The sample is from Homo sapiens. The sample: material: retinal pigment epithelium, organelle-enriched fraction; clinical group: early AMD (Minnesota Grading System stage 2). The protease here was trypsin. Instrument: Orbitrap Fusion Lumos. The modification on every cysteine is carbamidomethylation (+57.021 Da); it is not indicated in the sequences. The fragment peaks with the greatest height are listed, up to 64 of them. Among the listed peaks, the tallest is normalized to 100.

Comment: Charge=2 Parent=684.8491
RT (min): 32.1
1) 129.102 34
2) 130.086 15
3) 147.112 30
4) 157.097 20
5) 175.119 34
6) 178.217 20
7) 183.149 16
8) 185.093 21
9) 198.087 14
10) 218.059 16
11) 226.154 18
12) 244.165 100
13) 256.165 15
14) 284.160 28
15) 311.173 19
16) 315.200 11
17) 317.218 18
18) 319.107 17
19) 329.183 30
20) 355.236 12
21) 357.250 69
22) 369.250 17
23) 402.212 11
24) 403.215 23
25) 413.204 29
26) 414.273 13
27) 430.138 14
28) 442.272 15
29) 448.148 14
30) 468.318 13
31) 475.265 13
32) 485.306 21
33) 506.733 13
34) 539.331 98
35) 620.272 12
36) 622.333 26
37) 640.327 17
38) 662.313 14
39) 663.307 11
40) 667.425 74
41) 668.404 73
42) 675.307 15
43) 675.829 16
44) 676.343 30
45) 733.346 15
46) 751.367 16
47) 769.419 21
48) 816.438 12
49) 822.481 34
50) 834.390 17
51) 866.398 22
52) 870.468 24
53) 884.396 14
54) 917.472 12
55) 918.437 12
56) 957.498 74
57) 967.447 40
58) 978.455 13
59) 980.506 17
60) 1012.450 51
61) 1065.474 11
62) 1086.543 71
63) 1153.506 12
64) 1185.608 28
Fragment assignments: y(1) +K (147.112) | y(3) +PL (357.250) | y(4) +Q (485.306) | y(7) +HSL (822.481) | b(2) +CG (218.059) | b(3) +T (319.107) | b(4) +E (448.148) | b(8) (884.396) | b(9) +Q (1012.450) | b(9) 2+ (506.733) | y(1)-H2O (129.102) | y(1)-NH3 (130.086) | b(4)-H2O (430.138) | p-NH3 2+ (676.343) | int(SLQ-H2O) (311.173) | int(SLQ) (329.183)
Ranked matches:
#1 CGTEVHSLQPLK 99%
Modifications: only the fixed ones; Precursor error: -2.3 ppm; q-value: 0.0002; Taxon: Homo sapiens
Likely interfering peptide: SPVESTTEPPAVR (2+, m/z 685.35): y(1) (175.119) | b(2) (185.093) | b(3) (284.160) | b(4) (413.204) | y(5) (539.331) | y(7) (769.419) | y(8) (870.468) | y(9) (957.498) | y(10) (1086.543) | y(11) (1185.608)